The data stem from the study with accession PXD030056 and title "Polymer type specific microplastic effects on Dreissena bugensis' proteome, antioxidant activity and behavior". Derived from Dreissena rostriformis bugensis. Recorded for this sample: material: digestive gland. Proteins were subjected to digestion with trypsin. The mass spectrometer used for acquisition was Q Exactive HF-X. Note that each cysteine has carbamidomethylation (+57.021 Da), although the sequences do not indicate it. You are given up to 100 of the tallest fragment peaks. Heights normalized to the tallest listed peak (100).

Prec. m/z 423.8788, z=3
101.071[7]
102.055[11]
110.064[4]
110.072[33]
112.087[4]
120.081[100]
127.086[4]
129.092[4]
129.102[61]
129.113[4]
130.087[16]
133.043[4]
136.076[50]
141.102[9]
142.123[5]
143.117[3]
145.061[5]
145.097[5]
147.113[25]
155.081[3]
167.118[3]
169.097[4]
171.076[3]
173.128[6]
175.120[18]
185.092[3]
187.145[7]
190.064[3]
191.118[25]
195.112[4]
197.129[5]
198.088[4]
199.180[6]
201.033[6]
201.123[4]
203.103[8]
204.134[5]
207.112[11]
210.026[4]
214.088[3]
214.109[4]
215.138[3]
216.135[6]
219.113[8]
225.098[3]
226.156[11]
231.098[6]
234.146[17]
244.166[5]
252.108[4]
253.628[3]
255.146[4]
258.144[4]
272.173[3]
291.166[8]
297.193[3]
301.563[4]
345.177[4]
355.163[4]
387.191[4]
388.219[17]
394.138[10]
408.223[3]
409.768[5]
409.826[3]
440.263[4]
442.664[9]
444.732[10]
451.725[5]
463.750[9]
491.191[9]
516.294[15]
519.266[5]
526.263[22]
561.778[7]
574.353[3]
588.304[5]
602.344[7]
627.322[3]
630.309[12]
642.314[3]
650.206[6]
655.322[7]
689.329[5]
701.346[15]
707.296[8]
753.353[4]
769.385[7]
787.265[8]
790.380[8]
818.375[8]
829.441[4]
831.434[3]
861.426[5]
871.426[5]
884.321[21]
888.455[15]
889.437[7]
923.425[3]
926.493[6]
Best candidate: FAYGSRPQESK
Match confidence: 0.99
Next best: nothing close
PTMs: none; Formula: C56H84N16O18; Calculated mass: 1268.6149 Da; Intensity explained: 46%; Backbone bonds with an ion: 7 of 10; Measured neutral mass: 1268.615 Da
Peak identities: 101.071 (imm Q), 102.055 (imm E), 112.087 (imm R-NH3), 120.081 (imm F), 129.102 (y1-H2O+), 129.113 (imm R), 130.087 (y1-NH3+), 136.076 (imm Y), 147.113 (y1+), 191.118 (a2+), 216.135 (y2-H2O+), 219.113 (b2+), 234.146 (y2+), 345.177 (y3-H2O+), 355.163 (internal PQE), 444.732 (y8++), 526.263 (y9++), 561.778 (y10++), 588.304 (y5+), 831.434 (y7+), 871.426 (y8-NH3+), 888.455 (y8+), 889.437 (b8-H2O+)